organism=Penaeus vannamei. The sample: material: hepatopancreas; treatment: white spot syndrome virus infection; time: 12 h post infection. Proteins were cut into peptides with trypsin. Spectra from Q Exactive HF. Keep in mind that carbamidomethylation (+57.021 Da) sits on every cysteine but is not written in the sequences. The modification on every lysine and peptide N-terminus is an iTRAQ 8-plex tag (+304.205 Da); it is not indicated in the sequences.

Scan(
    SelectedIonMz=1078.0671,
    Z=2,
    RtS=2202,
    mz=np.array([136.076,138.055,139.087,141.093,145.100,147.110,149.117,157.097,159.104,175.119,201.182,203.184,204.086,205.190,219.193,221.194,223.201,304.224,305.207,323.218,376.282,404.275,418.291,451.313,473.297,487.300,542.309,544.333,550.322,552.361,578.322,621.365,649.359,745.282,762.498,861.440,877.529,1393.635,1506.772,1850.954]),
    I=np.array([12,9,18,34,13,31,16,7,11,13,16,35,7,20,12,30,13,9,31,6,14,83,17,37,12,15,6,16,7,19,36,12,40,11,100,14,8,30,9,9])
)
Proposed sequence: LCAPDCTGVDPLTK, probability 99%
Formula: C78[13C]14H155N23[15N]2O29S2; Monoisotopic mass: 2154.1274 Da; Cleavages seen: 8 of 13; Organism: Penaeus vannamei; Peptide ends: one end was not made by the enzyme
Assignments: 418.291 = b(1), 451.313 = y(1), 550.322 = a(2), 552.361 = y(2), 578.322 = b(2), 621.365 = a(3), 649.359 = b(3), 762.498 = y(4), 861.440 = b(5), 877.529 = y(5), 1393.635 = b(10), 1506.772 = y(11)